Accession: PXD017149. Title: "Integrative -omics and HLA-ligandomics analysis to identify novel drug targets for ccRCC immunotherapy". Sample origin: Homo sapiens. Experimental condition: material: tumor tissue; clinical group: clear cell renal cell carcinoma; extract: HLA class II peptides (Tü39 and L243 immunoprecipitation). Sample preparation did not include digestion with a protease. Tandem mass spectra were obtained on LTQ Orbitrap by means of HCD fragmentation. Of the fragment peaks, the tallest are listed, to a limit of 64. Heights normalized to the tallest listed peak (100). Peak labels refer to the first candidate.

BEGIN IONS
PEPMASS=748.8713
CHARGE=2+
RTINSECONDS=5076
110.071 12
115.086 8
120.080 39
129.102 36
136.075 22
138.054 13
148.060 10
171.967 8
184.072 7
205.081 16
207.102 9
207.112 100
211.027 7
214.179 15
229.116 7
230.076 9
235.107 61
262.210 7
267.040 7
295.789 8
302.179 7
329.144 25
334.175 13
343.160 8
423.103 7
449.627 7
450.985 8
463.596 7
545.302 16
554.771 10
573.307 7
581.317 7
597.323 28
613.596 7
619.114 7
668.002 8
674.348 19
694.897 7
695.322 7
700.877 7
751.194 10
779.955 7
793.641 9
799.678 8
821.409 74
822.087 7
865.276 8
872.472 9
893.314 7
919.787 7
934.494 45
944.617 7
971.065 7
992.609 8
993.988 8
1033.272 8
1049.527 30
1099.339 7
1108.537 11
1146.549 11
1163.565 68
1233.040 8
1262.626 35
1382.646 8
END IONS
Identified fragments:
- 148.060: y_1 +E
- 205.081: y_2 +G
- 545.302: y_5 +RIA
- 674.348: y_6 +E
- 821.409: y_7 +F
- 934.494: y_8 +I
- 1049.527: y_9 +D
- 1163.565: y_10 +N
- 1262.626: y_11 +V
- 235.107: b_2 +SF
- 334.175: b_3 +V
- 1108.537: b_9
- 554.771: b_9++
- 1146.549: y_10-NH3
- 207.112: a_2
- 229.116: int(DI)
- 230.076: int(ND)
- 329.144: int(VND)
- 343.160: int(NDI)
- 120.080: immonium F
Matches: {"SFVNDIFERIAGE": "99%"}
Modified residues: none
Chemical formula: C67H101N17O22
Monoisotopic mass: 1495.7307 Da
Error: -1.8 ppm
Share of listed intensity explained: 60%
Bonds covered: 10 of 12
Observed mass: 1495.728 Da